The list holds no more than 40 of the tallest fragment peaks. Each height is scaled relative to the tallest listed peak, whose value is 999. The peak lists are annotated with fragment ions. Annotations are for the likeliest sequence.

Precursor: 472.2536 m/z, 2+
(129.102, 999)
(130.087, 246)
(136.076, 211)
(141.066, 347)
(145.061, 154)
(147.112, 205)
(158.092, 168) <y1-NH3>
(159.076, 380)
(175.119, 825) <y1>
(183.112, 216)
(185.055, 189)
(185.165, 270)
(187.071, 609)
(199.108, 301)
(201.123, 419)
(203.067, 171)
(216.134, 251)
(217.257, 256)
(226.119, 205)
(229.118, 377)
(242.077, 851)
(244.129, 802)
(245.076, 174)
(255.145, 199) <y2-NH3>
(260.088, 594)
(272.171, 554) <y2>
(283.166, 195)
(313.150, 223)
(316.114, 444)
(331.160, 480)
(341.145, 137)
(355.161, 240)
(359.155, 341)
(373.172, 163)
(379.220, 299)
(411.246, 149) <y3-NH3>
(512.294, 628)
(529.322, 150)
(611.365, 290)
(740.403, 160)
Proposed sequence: EKEERPR (60%); something else (40%)

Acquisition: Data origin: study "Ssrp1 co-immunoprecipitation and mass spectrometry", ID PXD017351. The origin of the sample is Mus musculus. Conditions of this sample: strain: E14 embryonic stem cells; material: cells; treatment: bait: 3HA-Ssrp1; extract: anti-HA immunoprecipitation. The sample was digested using trypsin. The instrument in this experiment was Q Exactive; ions were fragmented by HCD.